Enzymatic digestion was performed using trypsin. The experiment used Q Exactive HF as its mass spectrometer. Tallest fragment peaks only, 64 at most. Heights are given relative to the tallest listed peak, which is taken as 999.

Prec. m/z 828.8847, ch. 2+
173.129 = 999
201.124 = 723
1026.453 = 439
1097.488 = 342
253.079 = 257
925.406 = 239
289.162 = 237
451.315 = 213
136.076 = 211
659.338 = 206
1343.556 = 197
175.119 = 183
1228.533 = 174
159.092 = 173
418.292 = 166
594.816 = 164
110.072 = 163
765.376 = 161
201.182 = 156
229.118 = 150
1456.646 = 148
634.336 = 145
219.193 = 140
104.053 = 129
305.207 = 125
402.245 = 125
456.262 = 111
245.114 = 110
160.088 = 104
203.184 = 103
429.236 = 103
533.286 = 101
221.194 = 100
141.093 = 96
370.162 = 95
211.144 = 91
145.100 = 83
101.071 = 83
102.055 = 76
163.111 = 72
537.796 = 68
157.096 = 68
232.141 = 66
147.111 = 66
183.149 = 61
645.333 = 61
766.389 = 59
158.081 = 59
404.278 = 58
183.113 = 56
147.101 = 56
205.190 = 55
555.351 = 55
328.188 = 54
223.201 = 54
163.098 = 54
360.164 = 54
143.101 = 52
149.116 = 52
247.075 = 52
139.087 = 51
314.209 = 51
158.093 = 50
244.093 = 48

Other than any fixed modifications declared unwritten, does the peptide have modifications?
Yes. The peptide carries the following: carbamidomethylation on C8.

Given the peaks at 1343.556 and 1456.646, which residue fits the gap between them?
The separation is 113.090, consistent with leucine or isoleucine (L/I) at residue mass 113.084.

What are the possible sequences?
{"TVLDMATC[Carbamidomethyl]MTMLGGR": "confident, 99%"}

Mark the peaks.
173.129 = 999 a2
201.124 = 723 b2
1026.453 = 439 y9
1097.488 = 342 y10
253.079 = 257 unknown
925.406 = 239 y8
289.162 = 237 y3
451.315 = 213 unknown
136.076 = 211 unknown
659.338 = 206 unknown
1343.556 = 197 y12
175.119 = 183 y1
1228.533 = 174 y11
159.092 = 173 unknown
418.292 = 166 unknown
594.816 = 164 unknown
110.072 = 163 unknown
765.376 = 161 y7
201.182 = 156 unknown
229.118 = 150 internal-LD
1456.646 = 148 y13
634.336 = 145 y6
219.193 = 140 unknown
104.053 = 129 imm. M
305.207 = 125 unknown
402.245 = 125 y4
456.262 = 111 unknown
245.114 = 110 unknown
160.088 = 104 unknown
203.184 = 103 unknown
429.236 = 103 b4
533.286 = 101 y5
221.194 = 100 unknown
141.093 = 96 unknown
370.162 = 95 unknown
211.144 = 91 unknown
145.100 = 83 unknown
101.071 = 83 unknown
102.055 = 76 unknown
163.111 = 72 unknown
537.796 = 68 unknown
157.096 = 68 unknown
232.141 = 66 y2
147.111 = 66 unknown
183.149 = 61 unknown
645.333 = 61 unknown
766.389 = 59 unknown
158.081 = 59 unknown
404.278 = 58 unknown
183.113 = 56 b2-H2O
147.101 = 56 unknown
205.190 = 55 unknown
555.351 = 55 unknown
328.188 = 54 internal-VLD
223.201 = 54 unknown
163.098 = 54 unknown
360.164 = 54 unknown
143.101 = 52 unknown
149.116 = 52 unknown
247.075 = 52 internal-DM
139.087 = 51 unknown
314.209 = 51 b3
158.093 = 50 y1-NH3
244.093 = 48 unknown

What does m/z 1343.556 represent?
Assignment for m/z 1343.556: y12, i.e. the last 12 residues (DMATCMTMLGGR), charge 1+.

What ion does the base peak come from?
The ion observed at m/z 173.129 is a2. It represents the first 2 residues (TV), charge 1+, minus CO.

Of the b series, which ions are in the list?
b2, b3 and b4.

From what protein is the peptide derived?
FAD-binding PCMH-type domain-containing protein (C7M84_017304, A0A3R7PZQ0), residues 1093 to 1107; it is shared, with other genes numbering 1.